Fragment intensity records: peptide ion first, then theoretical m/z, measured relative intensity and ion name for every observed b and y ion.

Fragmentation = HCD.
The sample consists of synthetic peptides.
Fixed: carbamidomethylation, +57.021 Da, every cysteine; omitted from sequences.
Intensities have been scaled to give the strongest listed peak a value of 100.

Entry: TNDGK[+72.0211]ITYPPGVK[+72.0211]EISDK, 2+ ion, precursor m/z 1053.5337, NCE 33
147.113	7	y1
216.098	4	b2
331.125	5	b3
349.172	3	y3
388.146	3	b4
588.262	9	b5
791.415	6	y6
947.504	8	y8
1044.557	11	y9
1141.610	100	y10
1304.673	12	y11
1405.721	14	y12
1518.805	8	y13

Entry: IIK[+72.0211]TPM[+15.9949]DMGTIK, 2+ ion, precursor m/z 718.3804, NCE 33
147.113	100	y1
227.175	35	b2
260.197	39	y2
418.266	9	y4
427.292	45	b3
454.714	22	y8++
549.307	39	y5
664.333	10	y6
908.422	87	y8
1009.469	42	y9
1209.585	51	y10

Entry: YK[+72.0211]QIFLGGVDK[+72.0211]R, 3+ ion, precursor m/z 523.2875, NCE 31
175.119	45	y1
352.190	3	y6++
364.187	29	b2
375.235	60	y2
490.262	38	y3
490.266	38	b8++
492.245	67	b3
589.330	9	y4
597.314	1	b10++
605.329	50	b4
646.352	44	y5
703.373	100	y6
752.398	16	b5
816.457	20	y7
865.482	3	b6
922.503	1	b7
963.526	1	y8

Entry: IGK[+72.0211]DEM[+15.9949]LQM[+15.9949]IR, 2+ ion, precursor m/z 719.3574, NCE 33
171.113	15	b2
175.119	75	y1
288.203	18	y2
371.229	29	b3
435.238	24	y3
486.256	15	b4
534.247	5	y8++
563.297	36	y4
615.298	5	b5
634.305	8	y9++
676.381	100	y5
762.334	5	b6
823.416	16	y6
952.459	22	y7
1003.477	73	b8
1067.486	64	y8
1267.602	5	y9
1324.624	19	y10

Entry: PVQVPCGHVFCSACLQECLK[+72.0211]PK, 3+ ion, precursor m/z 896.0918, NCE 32
147.113	19	y1
197.128	58	b2
244.166	52	y2
325.187	100	b3
424.255	39	b4
444.282	26	y3
487.747	1	b9++
487.752	1	y7++
521.308	2	b5
557.366	7	y4
684.813	10	b12++
846.439	3	y6
1087.582	5	y8
1121.556	3	b10
1245.573	7	y20++
1247.612	2	y9

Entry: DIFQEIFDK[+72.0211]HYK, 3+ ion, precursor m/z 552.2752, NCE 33
147.113	17	y1
229.118	37	b2
310.176	21	y2
324.179	3	y4++
376.187	5	b3
447.235	35	y3
455.227	26	y6++
511.769	11	y7++
576.290	5	y8++
647.351	42	y4
713.854	15	y10++
762.378	47	y5
909.446	100	y6
1022.531	50	y7
1151.573	77	y8

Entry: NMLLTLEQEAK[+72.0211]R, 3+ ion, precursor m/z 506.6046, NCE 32
175.119	61	y1
188.121	1	y2++
223.640	7	y3++
246.091	49	b2
352.190	3	y5++
359.175	65	b3
375.235	31	y2
446.272	98	y3
472.259	22	b4
473.254	10	y7++
523.777	2	y8++
573.307	22	b5
575.315	100	y4
636.862	2	y10++
703.373	98	y5
832.416	28	y6
943.492	3	b8
945.500	12	y7
1046.548	23	y8
1072.534	1	b9

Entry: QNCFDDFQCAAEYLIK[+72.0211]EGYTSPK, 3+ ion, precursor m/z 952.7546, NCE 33
147.113	84	y1
243.109	22	b2
244.166	79	y2
331.198	41	y3
595.309	37	y5
652.330	58	y6
665.235	26	b5
781.373	51	y7
981.489	100	y8
1094.573	49	y9
1370.720	23	y11

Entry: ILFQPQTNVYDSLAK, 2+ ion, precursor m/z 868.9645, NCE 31
147.113	10	y1
218.150	11	y2
227.175	88	b2
331.234	2	y3
374.244	23	b3
418.266	10	y4
502.302	6	b4
533.293	6	y5
569.791	3	y10++
599.355	1	b5
618.317	30	y11++
682.346	1	y12++
696.356	15	y6
795.425	6	y7
828.461	1	b7
909.468	9	y8
1010.515	14	y9
1041.573	1	b9
1138.574	3	y10
1235.627	100	y11
1319.663	1	b11
1363.685	5	y12
1510.754	6	y13
1623.838	1	y14

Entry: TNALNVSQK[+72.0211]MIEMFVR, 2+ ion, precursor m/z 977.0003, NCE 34
175.119	27	y1
216.098	55	b2
274.187	5	y2
287.135	66	b3
400.219	7	b4
421.256	9	y3
514.262	5	b5
552.296	23	y4
613.330	7	b6
681.339	17	y5
794.423	15	y6
925.463	28	y7
926.476	10	y15++
1125.579	27	y8
1253.638	21	y9
1340.670	100	y10
1439.739	30	y11
1553.781	46	y12
1666.865	8	y13
1737.903	3	y14

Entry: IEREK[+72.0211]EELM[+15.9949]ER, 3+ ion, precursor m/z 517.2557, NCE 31
175.119	100	y1
243.134	27	b2
264.642	3	b4++
282.644	7	y4++
304.162	32	y2
347.165	4	y5++
364.701	20	b5++
399.235	11	b3
429.222	8	b6++
451.197	31	y3
493.743	6	b7++
528.278	29	b4
564.281	53	y4
576.266	3	y8++
654.317	49	y9++
693.324	14	y5
718.838	64	y10++
728.394	17	b5
822.366	10	y6
857.436	20	b6
986.479	15	b7

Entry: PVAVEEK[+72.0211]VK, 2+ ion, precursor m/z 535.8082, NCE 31
147.113	12	y1
197.128	65	b2
246.181	4	y2
268.166	35	b3
367.234	6	b4
413.221	1	b7++
437.748	1	y7++
446.297	8	y3
462.755	1	b8++
487.282	1	y8++
496.277	2	b5
575.340	11	y4
625.319	1	b6
704.383	24	y5
803.451	20	y6
825.435	3	b7
874.488	100	y7
924.504	1	b8
973.556	21	y8

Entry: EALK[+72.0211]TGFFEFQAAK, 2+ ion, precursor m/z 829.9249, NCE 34
147.113	19	y1
201.087	44	b2
218.150	15	y2
289.187	21	y3
314.171	7	b3
417.246	21	y4
564.314	29	y5
693.357	15	y6
840.425	30	y7
987.493	12	y8
1044.515	60	y9
1145.563	100	y10
1345.679	24	y11